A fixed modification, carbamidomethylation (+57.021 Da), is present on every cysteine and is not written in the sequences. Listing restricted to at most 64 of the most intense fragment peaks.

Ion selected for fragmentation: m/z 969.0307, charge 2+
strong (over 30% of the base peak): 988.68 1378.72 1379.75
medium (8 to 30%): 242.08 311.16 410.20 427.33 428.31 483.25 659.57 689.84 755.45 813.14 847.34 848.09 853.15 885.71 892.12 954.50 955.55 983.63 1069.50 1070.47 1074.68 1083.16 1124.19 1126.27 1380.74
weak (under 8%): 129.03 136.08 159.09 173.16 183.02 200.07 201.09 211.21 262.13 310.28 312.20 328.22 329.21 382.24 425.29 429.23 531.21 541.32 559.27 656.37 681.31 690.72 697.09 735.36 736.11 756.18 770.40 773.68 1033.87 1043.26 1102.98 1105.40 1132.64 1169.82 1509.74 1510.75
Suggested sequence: LQSVMPLVDPNSPVNAKK (highly likely)
Calculated mass: 1936.0452 Da; Share of listed intensity explained: 35%; From protein: Protein furry homolog (Fry, E9Q8I9); Species: Mus musculus; Order not shown by the fragments: L1-Q2, S3-V4, P6-V8, P10-K18
Annotated peaks:
954.50: y9
1069.50: y10
1378.72: y13
689.84: y13++
1509.74: y14
755.45: y14++
242.08: b2
428.31: b4
983.63: b9
129.03: y1-H2O
328.22: y3-H2O
311.16: b3-H2O
410.20: b4-H2O
531.21: a5
955.55: y9 isotope
1070.47: y10 isotope
1379.75: y13 isotope

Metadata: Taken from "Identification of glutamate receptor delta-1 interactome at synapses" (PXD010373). The specimen is from Mus musculus. Sample conditions: strain: Swiss; material: brain synaptic membrane fraction; time: postnatal day 15; extract: immunoprecipitation, on-bead tryptic digest. The sample was digested using trypsin. Mass spectrometer Orbitrap Fusion Lumos, fragmentation HCD. Expect fragment mass errors of up to 0.5 m/z.